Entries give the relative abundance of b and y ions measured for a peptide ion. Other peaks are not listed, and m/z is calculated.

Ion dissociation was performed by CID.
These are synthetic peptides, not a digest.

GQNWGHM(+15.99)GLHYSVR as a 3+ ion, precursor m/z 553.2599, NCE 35
175.119|2 [y1]
181.113|1 [y3^2]
186.087|7 [b2]
274.187|1 [y2]
300.130|4 [b3]
331.174|6 [y5^2]
361.219|3 [y3]
387.716|1 [y6^2]
414.166|1 [b7^2]
416.227|4 [y7^2]
486.210|9 [b4]
489.745|9 [y8^2]
499.219|2 [b9^2]
524.283|14 [y4]
558.274|3 [y9^2]
567.749|6 [b10^2]
586.785|55 [y10^2]
649.280|4 [b11^2]
661.342|8 [y5]
679.825|38 [y11^2]
692.796|1 [b12^2]
736.846|100 [y12^2]
742.330|3 [b13^2]
774.426|1 [y6]
827.325|1 [b7]
831.447|5 [y7]
884.347|1 [b8]
978.483|3 [y8]
997.431|2 [b9]
1115.542|1 [y9]

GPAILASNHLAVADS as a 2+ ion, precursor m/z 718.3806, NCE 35
221.077|5 [y2]
226.119|2 [b3]
292.114|8 [y3]
339.203|7 [b4]
391.182|19 [y4]
431.233|1 [b9^2]
452.287|10 [b5]
462.219|3 [y5]
487.775|1 [b10^2]
523.293|30 [b11^2]
523.324|30 [b6]
549.283|1 [y11^2]
572.827|63 [b12^2]
575.304|3 [y6]
605.825|1 [y12^2]
608.346|36 [b13^2]
610.356|4 [b7]
641.344|1 [y13^2]
665.859|100 [b14^2]
689.870|6 [y14^2]
712.362|1 [y7]
724.399|1 [b8]
826.405|5 [y8]
861.458|5 [b9]
913.437|18 [y9]
974.542|13 [b10]
984.474|20 [y10]
1045.579|86 [b11]
1097.559|18 [y11]
1144.647|70 [b12]
1210.643|2 [y12]
1215.684|12 [b13]
1281.680|1 [y13]
1330.711|1 [b14]
1378.733|1 [y14]

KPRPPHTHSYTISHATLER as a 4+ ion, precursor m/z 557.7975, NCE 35
175.119|7 [y1]
209.126|2 [y3^2]
226.155|1 [b2]
238.478|1 [b6^3]
240.158|1 [b4^2]
242.801|1 [y6^3]
259.650|1 [y4^2]
271.812|1 [y7^3]
288.684|1 [b5^2]
295.169|1 [y5^2]
304.162|3 [y2]
343.189|3 [y9^3]
346.858|1 [b9^3]
357.214|10 [b6^2]
363.698|38 [y6^2]
382.256|3 [b3]
397.544|1 [y10^3]
401.212|1 [b10^3]
407.214|28 [y7^2]
407.738|28 [b7^2]
417.246|14 [y3]
426.554|1 [y11^3]
434.895|1 [b11^3]
463.756|7 [y8^2]
472.241|28 [y12^3]
472.590|28 [b12^3]
476.267|16 [b8^2]
501.600|5 [b13^3]
505.923|41 [y13^3]
514.280|6 [y9^2]
518.293|75 [y4]
547.287|25 [b14^3]
551.609|1 [y14^3]
570.966|27 [b15^3]
576.362|1 [b5]
583.960|2 [y15^3]
589.330|100 [y5]
595.812|11 [y10^2]
601.315|6 [b10^2]
639.328|48 [y11^2]
651.839|12 [b11^2]
668.345|9 [y17^3]
685.357|25 [b18^3]
708.381|46 [b12^2]
713.421|26 [b6]
726.389|19 [y6]
751.897|61 [b13^2]
758.381|13 [y13^2]
813.421|17 [y7]
814.468|10 [b7]
820.426|6 [b14^2]
826.911|2 [y14^2]
855.945|2 [b15^2]
875.437|1 [y15^2]
923.963|5 [y16^2]
926.505|4 [y8]
951.527|1 [b8]
1027.532|3 [b18^2]
1027.553|3 [y9]
1190.616|2 [y10]
1277.648|1 [y11]
1414.707|1 [y12]

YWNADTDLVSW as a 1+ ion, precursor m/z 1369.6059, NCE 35
391.198|1 [y3]
464.193|3 [b3]
504.282|1 [y4]
535.230|5 [b4]
619.309|1 [y5]
650.257|8 [b5]
720.356|2 [y6]
751.305|5 [b6]
835.383|2 [y7]
866.332|11 [b7]
906.420|1 [y8]
979.416|28 [b8]
1020.463|3 [y9]
1078.484|100 [b9]
1165.516|34 [b10]
1206.543|1 [y10]

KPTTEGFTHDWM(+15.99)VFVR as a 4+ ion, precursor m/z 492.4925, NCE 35
175.119|2 [y1]
211.132|7 [y3^2]
226.155|3 [b2]
260.666|5 [y4^2]
274.187|22 [y2]
279.150|3 [b5^2]
307.661|2 [b6^2]
327.203|4 [b3]
334.183|4 [y5^2]
369.180|1 [y8^3]
372.177|2 [b10^3]
381.195|4 [b7^2]
421.256|83 [y3]
427.223|18 [y6^2]
428.250|7 [b4]
431.719|2 [b8^2]
434.203|17 [b11^3]
451.885|3 [y10^3]
470.892|34 [y11^3]
483.215|44 [b12^3]
500.248|1 [b9^2]
520.324|61 [y4]
547.589|2 [y13^3]
557.293|15 [b5]
557.762|15 [b10^2]
565.261|7 [b14^3]
581.272|5 [y14^3]
598.284|2 [b15^3]
603.790|18 [y9^2]
614.314|10 [b6]
650.801|28 [b11^2]
667.360|2 [y5]
677.324|8 [y10^2]
705.835|26 [y11^2]
724.319|100 [b12^2]
761.383|1 [b7]
770.356|2 [y12^2]
773.853|42 [b13^2]
820.880|1 [y13^2]
847.388|2 [b14^2]
853.439|1 [y6]
862.430|1 [b8]
871.404|1 [y14^2]
896.922|1 [b15^2]
919.930|1 [y15^2]
968.466|1 [y7]
999.489|1 [b9]
1206.572|1 [y9]

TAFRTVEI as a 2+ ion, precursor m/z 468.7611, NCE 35
132.102|1 [y1]
173.092|32 [b2]
261.145|21 [y2]
289.158|1 [b5^2]
309.184|1 [y5^2]
320.160|4 [b3]
338.692|6 [b6^2]
360.213|3 [y3]
382.719|5 [y6^2]
403.214|93 [b7^2]
418.237|2 [y7^2]
461.261|3 [y4]
476.262|7 [b4]
577.309|6 [b5]
617.362|12 [y5]
676.378|97 [b6]
764.430|100 [y6]
805.420|94 [b7]
835.467|2 [y7]